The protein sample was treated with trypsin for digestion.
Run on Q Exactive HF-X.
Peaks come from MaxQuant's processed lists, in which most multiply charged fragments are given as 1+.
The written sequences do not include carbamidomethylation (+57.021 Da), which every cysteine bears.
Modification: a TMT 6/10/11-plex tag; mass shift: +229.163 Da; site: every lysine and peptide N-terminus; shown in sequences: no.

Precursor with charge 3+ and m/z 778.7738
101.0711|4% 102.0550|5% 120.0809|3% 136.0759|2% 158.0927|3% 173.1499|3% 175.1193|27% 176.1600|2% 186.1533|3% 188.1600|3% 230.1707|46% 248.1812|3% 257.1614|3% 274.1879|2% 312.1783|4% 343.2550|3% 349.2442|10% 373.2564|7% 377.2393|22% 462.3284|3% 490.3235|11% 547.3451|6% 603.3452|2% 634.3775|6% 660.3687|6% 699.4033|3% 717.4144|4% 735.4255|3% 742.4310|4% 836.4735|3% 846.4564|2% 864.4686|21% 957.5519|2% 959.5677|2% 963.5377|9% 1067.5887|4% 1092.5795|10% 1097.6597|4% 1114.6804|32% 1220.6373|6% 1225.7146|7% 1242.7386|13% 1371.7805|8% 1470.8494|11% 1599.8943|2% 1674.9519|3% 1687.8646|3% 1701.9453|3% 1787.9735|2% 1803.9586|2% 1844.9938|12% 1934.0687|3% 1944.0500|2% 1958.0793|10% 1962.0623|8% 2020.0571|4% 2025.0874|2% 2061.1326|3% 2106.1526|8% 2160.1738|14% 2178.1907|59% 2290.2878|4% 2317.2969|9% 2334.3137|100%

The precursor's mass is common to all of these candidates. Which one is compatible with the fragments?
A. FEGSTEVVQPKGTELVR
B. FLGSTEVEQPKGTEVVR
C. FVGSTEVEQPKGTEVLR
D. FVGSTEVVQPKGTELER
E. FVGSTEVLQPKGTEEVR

B (FLGSTEVEQPKGTEVVR).

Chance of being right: 99%
Fragment annotation:
2334.31,p
230.17,tag ion
1114.68,y8
175.12,y1
377.24,b1
864.47,b6
1242.74,y9
1844.99,y15
1470.85,y11
490.32,b2
1092.58,b8
349.24,a1
1958.08,y16
963.54,b7
1371.78,y10
1962.06,b14
1225.71,y9-NH3
373.26,y3
660.37,y6
547.35,b3
1220.64,b9
634.38,b4
102.06,immonium E
717.41,b5-H2O
742.43,internal-PKGTE
101.07,immonium Q
1097.66,y8-NH3
735.43,b5
2061.13,b15
1934.07,a14
257.16,y2-NH3
836.47,a6
158.09,y1-NH3
462.33,a2
120.08,immonium F
1674.95,b11
1787.97,y14
274.19,y2
846.46,b6-H2O
1944.05,b14-H2O
1599.89,y12
603.35,y5